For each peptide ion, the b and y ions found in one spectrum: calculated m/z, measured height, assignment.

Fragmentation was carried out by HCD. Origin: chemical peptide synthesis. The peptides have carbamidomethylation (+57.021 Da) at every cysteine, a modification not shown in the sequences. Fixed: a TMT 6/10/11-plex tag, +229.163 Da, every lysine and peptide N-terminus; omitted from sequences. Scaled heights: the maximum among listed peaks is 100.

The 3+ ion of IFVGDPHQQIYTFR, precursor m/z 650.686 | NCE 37
175.119 13 y1
322.187 4 y2
343.254 29 b1
423.235 6 y3
490.323 23 b2
498.279 2 b7++
546.783 33 y8++
562.309 2 b8++
586.298 17 y4
589.391 11 b3
595.309 15 y9++
626.338 2 b9++
646.413 9 b4
699.382 15 y5
761.440 100 b5
827.441 30 y6
858.492 3 b6
955.500 49 y7
1092.558 5 y8
1189.611 2 y9

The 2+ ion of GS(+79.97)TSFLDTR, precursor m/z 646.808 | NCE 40
175.119 13 y1
276.167 100 y2
287.192 6 b1
391.194 2 y3
454.190 1 b2
738.378 1 y6
839.426 2 y7
1017.449 1 b7

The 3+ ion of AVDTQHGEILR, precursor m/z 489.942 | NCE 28
175.119 18 y1
362.709 100 y6++
400.276 12 b2
401.287 12 y3
441.238 29 b6++
469.748 18 b7++
477.262 41 y8++
515.303 76 b3
530.330 12 y4
534.270 24 b8++
534.775 12 y9++
587.351 94 y5
590.812 12 b9++
616.350 18 b4
724.410 35 y6
744.409 47 b5

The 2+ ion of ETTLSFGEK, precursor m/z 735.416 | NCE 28
359.213 100 b1
376.276 90 y1
460.260 40 b2
505.318 14 y2
561.308 49 b3
562.340 63 y3
674.392 52 b4
709.408 36 y4
761.424 34 b5
796.440 52 y5
908.493 11 b6
909.524 17 y6
1010.572 13 y7
1094.557 15 b8
1111.620 23 y8

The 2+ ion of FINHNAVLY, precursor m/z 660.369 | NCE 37
182.081 1 y1
295.165 2 y2
371.216 43 b4++
377.239 5 b1
428.237 100 b5++
463.756 53 b6++
490.323 7 b2
513.290 3 b7++
604.366 53 b3
741.424 12 b4
855.467 3 b5
926.505 2 b6

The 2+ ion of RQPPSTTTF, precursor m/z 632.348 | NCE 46
166.086 60 y1
267.134 29 y2
354.721 24 b4++
386.271 100 b1
398.237 14 b5++
448.761 7 b6++
514.330 29 b2
611.383 2 b3
653.314 5 y6
750.367 14 y7
795.467 10 b5
896.515 7 b6

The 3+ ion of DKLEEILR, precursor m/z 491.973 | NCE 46
175.119 100 y1
288.203 10 y2
345.197 27 b1
351.731 16 b2++
401.287 22 y3
408.273 22 b3++
472.794 71 b4++
530.330 22 y4
537.316 46 b5++
565.361 5 y7++
593.858 2 b6++
702.455 2 b2
772.456 10 y6
944.582 4 b4
1073.624 3 b5

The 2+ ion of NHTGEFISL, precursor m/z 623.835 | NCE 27
132.102 1 y1
219.134 12 y2
320.174 2 b4++
332.218 3 y3
384.696 25 b5++
458.230 100 b6++
481.272 4 b2
514.772 35 b7++
558.288 22 b8++
582.320 2 b3
639.341 1 b4
768.384 8 b5
915.452 11 b6
1028.536 5 b7

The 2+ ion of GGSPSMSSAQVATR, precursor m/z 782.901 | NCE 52
175.119 84 y1
276.167 16 y2
287.192 41 b1
344.213 44 b2
347.204 14 y3
431.245 97 b3
446.272 10 y4
574.331 3 y5
615.330 100 b5
645.368 5 y6
732.400 3 y7
746.370 22 b6
819.432 3 y8
833.402 17 b7
920.435 13 b8
991.472 4 b9
1037.504 2 y10